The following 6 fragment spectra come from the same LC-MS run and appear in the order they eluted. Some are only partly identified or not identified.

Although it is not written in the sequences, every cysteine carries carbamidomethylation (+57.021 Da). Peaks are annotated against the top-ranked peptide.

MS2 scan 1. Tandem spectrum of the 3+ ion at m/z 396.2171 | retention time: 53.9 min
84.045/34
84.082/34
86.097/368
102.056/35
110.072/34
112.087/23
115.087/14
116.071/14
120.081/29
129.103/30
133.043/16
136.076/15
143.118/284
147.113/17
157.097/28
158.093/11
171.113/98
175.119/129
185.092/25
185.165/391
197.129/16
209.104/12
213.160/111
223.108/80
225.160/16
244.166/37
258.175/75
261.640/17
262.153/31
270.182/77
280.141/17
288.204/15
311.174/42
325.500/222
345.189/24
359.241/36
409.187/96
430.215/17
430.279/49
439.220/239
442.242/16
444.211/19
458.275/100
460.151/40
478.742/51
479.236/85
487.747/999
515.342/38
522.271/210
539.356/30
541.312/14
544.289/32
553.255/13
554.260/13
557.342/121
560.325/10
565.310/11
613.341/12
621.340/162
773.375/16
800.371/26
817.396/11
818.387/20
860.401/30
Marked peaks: 175.119 -> y1 | 515.342 -> y4 | 258.175 -> y4 2+ | 439.220 -> y7 2+ | 487.747 -> y8 2+ | 325.500 -> y8 3+ | 544.289 -> y9 2+ | 213.160 -> b2 | 158.093 -> y1-NH3 | 613.341 -> y5-NH3 | 773.375 -> y6-NH3 | 860.401 -> y7-NH3 | 430.215 -> y7-H2O 2+ | 478.742 -> y8-H2O 2+ | 479.236 -> y8-NH3 2+ | 185.165 -> a2 | 157.097 -> int PS-CO | 185.092 -> int PS | 460.151 -> int PSCD | 86.097 -> immonium L/I | 112.087 -> immonium R-NH3 | 133.043 -> immonium C(cam)
Potential peptides: {"VLPSCDLARR": "confident"}
Further peaks fit a co-eluting peptide: GLVLM[Oxidation]SR (2+, m/z 396.23): 171.113 -> b2 | 262.153 -> y2 | 270.182 -> b3 | 409.187 -> y3 | 522.271 -> y4 | 621.340 -> y5

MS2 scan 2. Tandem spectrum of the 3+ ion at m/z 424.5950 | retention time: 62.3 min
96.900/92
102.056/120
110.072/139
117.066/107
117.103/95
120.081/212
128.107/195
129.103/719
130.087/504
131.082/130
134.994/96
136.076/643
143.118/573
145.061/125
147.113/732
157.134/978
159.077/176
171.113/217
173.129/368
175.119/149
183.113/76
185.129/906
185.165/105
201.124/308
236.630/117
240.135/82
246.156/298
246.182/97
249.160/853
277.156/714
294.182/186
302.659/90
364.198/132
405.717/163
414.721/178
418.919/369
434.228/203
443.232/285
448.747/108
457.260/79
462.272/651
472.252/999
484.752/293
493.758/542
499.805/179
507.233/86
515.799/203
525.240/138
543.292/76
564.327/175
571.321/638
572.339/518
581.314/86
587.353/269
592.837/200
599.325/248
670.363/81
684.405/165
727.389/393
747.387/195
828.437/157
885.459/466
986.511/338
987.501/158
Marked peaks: 147.113 -> y1 | 246.182 -> y2 | 515.799 -> y9 2+ | 572.339 -> y10 2+ | 457.260 -> b8 2+ | 129.103 -> y1-H2O | 130.087 -> y1-NH3 | 448.747 -> b8-NH3 2+ | 418.919 -> precursor-NH3 3+ | 102.056 -> immonium E
Potential peptides: {"KISRLDAELVK": "fairly confident"}

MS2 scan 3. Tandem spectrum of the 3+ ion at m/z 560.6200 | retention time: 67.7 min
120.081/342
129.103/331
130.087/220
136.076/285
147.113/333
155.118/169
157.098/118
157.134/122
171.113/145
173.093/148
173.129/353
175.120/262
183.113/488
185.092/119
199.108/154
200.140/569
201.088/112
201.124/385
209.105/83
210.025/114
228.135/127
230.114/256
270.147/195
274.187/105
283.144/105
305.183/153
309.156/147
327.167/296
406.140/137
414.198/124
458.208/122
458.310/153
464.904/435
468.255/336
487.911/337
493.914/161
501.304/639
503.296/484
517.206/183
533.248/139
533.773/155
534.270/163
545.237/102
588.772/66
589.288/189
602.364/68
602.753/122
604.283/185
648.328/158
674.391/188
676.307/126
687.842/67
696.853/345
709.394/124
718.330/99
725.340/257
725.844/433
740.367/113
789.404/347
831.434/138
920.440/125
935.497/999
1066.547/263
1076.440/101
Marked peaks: 147.113 -> y1 | 305.183 -> y3 | 501.304 -> y5 | 709.394 -> y7 | 935.497 -> y9 | 468.255 -> y9 2+ | 1066.547 -> y10 | 533.773 -> y10 2+ | 648.328 -> y12 2+ | 696.853 -> y13 2+ | 464.904 -> y13 3+ | 740.367 -> y14 2+ | 493.914 -> y14 3+ | 201.124 -> b2 | 129.103 -> y1-H2O | 130.087 -> y1-NH3 | 200.140 -> y2-H2O | 589.288 -> y11-NH3 2+ | 687.842 -> y13-H2O 2+ | 183.113 -> b2-H2O | 270.147 -> b3-H2O | 173.129 -> a2 | 309.156 -> int PTQ-H2O | 327.167 -> int PTQ | 414.198 -> int SPTQ | 458.208 -> int PTQM | 534.270 -> y10 2+ isotope
Potential peptides: {"LSSPTQMPEAHPVSAK": "confident"}

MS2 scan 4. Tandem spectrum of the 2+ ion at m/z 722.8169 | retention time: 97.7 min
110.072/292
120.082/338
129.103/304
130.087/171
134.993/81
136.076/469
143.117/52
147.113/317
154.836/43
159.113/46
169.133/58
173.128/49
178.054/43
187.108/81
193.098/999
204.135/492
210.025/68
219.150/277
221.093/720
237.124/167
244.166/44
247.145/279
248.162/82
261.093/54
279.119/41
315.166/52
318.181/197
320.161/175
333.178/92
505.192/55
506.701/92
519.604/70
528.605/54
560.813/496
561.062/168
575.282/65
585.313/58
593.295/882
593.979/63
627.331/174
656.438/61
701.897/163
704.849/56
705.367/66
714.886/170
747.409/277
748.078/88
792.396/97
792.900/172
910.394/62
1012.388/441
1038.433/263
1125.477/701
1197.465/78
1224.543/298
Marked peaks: 147.113 -> y1 | 204.135 -> y2 | 333.178 -> y3 | 1038.433 -> y9 | 129.103 -> y1-H2O | 130.087 -> y1-NH3 | 187.108 -> y2-NH3 | 315.166 -> y3-H2O | 120.082 -> immonium F
Potential peptides: {"KMM[Oxidation]DAFDAWEGK": "leaning", "KM[Oxidation]MDAFDAWEGK": "doubtful"}

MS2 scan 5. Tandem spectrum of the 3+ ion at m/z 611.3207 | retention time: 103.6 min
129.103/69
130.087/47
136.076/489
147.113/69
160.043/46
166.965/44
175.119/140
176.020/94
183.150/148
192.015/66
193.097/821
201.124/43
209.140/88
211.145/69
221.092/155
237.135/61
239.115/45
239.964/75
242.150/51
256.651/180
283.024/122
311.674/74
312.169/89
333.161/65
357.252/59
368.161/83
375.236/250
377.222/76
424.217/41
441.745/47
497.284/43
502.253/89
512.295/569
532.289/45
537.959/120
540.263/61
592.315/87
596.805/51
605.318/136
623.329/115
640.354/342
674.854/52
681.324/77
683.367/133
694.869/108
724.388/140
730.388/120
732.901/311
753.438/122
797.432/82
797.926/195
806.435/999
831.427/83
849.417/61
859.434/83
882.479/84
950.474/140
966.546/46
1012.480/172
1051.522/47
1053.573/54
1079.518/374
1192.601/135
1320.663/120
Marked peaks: 175.119 -> y1 | 375.236 -> y3 | 512.295 -> y4 | 256.651 -> y4 2+ | 640.354 -> y5 | 753.438 -> y6 | 377.222 -> y6 2+ | 882.479 -> y7 | 441.745 -> y7 2+ | 605.318 -> y10 2+ | 683.367 -> y11 2+ | 732.901 -> y12 2+ | 806.435 -> y13 2+ | 537.959 -> y13 3+ | 592.315 -> y14 3+ | 221.092 -> b2 | 368.161 -> b3 | 623.329 -> b5 | 312.169 -> b5 2+ | 950.474 -> b8 | 1079.518 -> b9 | 540.263 -> b9 2+ | 1192.601 -> b10 | 596.805 -> b10 2+ | 1320.663 -> b11 | 311.674 -> y5-H2O 2+ | 674.854 -> y11-NH3 2+ | 797.432 -> y13-H2O 2+ | 797.926 -> y13-NH3 2+ | 193.097 -> a2 | 1051.522 -> a9 | 201.124 -> int SL | 242.150 -> int LQ | 136.076 -> immonium Y
Potential peptides: {"GYFVRTPEELQHSLR": "confident"}

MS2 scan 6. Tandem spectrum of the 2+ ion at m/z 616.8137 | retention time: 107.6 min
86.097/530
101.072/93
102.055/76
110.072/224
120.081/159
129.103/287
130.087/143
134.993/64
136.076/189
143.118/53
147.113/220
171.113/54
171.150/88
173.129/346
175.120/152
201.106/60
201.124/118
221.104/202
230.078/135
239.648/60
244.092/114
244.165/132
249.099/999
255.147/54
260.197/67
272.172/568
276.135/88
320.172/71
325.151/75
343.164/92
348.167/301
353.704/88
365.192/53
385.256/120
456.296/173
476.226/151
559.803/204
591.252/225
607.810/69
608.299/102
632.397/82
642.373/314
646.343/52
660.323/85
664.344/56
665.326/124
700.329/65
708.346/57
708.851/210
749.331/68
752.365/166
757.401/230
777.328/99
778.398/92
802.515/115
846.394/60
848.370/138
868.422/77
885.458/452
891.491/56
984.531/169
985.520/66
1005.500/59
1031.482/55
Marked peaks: 175.120 -> y1 | 272.172 -> y2 | 385.256 -> y3 | 456.296 -> y4 | 642.373 -> y5 | 757.401 -> y6 | 885.458 -> y7 | 984.531 -> y8 | 249.099 -> b2 | 348.167 -> b3 | 476.226 -> b4 | 591.252 -> b5 | 777.328 -> b6 | 848.370 -> b7 | 255.147 -> y2-NH3 | 221.104 -> a2 | 320.172 -> a3 | 607.810 -> precursor-H2O 2+ | 608.299 -> precursor-NH3 2+ | 244.092 -> int QD | 343.164 -> int VQD | 365.192 -> int HVQ | 86.097 -> immonium L/I | 101.072 -> immonium Q | 110.072 -> immonium H
Potential peptides: {"[Gln->pyro-Glu]-QHVQDWAIPR": "confident"}

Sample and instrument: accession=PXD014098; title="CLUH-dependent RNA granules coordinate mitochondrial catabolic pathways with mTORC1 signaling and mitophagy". Sample source (organism): Mus musculus. Proteins extracted in 4% SDS, acetone precipitated, reduced/alkylated, LysC/trypsin digested, SDB-RPS StageTip desalted; Easy nLC 1000 with 50 cm C18 column, 240 min gradient, Q Exactive Plus DDA top10 HCD; MaxQuant LFQ. Experimental condition: material: primary hepatocytes; genotype: liver-specific Cluh knockout. Proteins were digested with trypsin. Acquired with HCD fragmentation.